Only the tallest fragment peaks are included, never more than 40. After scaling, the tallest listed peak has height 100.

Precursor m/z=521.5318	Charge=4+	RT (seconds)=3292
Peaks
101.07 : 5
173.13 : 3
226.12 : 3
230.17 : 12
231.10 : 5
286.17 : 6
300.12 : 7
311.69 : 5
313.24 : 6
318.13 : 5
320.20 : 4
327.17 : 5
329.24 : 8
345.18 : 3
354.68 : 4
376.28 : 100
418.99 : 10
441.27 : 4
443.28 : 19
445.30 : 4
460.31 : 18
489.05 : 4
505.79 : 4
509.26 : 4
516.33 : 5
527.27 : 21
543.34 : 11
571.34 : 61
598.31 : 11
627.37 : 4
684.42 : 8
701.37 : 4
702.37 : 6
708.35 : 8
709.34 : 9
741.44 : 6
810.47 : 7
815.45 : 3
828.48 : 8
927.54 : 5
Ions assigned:
376.28	y1
527.27	y2
598.31	y3
329.24	b1
443.28	b2
571.34	b3
684.42	b4
741.44	b5
828.48	b6
927.54	b7
509.26	y2-H2O
708.35	y4-H2O
709.34	y4-NH3
810.47	b6-H2O
543.34	a3
231.10	int TE
300.12	int TES-H2O
318.13	int TES
345.18	int GSVT
101.07	imm Q
230.17	intact tag
Best candidate: (+229.16)-VNQIGSVTESLQAC(+47.98)K(+229.16) [45%] / (+229.16)-VNQIGSVTESIQAC(+47.98)K(+229.16) [45%]
The sequence fits with Ile and with Leu.

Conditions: The origin of the sample is Mus musculus. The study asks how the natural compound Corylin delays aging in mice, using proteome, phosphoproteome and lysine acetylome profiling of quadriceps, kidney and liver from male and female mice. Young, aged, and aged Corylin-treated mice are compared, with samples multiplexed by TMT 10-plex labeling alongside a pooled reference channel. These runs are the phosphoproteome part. The sample: strain: C57BL/6J; material: quadriceps muscle; extract: TiO2 phosphopeptide enrichment (acetyl-lysine flow-through); sex: female; mixed groups: young, aged, aged + Corylin, pooled reference. The digest was prepared with trypsin. Acquisition instrument: Orbitrap Fusion Lumos.